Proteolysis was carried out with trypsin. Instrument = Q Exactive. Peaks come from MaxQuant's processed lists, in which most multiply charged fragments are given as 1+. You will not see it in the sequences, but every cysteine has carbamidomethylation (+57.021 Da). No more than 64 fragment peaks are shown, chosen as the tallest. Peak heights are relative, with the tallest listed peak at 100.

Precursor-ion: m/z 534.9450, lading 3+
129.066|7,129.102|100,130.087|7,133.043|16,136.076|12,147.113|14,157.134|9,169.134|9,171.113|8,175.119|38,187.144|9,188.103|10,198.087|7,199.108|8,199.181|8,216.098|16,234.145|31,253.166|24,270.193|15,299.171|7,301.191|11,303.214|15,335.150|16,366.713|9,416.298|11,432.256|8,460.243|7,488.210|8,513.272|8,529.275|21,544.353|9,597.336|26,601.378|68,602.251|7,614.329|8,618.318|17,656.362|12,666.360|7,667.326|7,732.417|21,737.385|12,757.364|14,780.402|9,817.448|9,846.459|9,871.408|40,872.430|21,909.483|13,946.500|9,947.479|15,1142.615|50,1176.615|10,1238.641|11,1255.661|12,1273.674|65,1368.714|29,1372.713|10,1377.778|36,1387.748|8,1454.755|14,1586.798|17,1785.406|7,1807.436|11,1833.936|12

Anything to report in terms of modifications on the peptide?
No reportable modification.

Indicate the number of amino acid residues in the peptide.
Peptide length = 13 residues.

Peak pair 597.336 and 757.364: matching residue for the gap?
The interval measures 160.028 and matches cysteine (C) with carbamidomethylation, residue mass 160.031.

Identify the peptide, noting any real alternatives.
1) IRPTECNMGQLKR: 0.99

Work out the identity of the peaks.
133.043 [immonium C(cam)], 175.119 [y1], 253.166 [b2-NH3], 270.193 [b2], 299.171 [b5(2+)], 301.191 [y5(2+)], 303.214 [y2], 366.713 [y6(2+)], 416.298 [y3], 529.275 [precursor-NH3(3+)], 544.353 [y4], 597.336 [b5], 601.378 [y5], 667.326 [y11(2+)], 732.417 [y6], 757.364 [b6], 846.459 [y7], 871.408 [b7]

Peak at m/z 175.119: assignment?
The signal at m/z 175.119 corresponds to y1, namely the last residue (R), charge 1+.

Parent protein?
Cilia- and flagella-associated protein 52 (NEMVEDRAFT_v1g84810, A7RKM0), residues 192 to 204.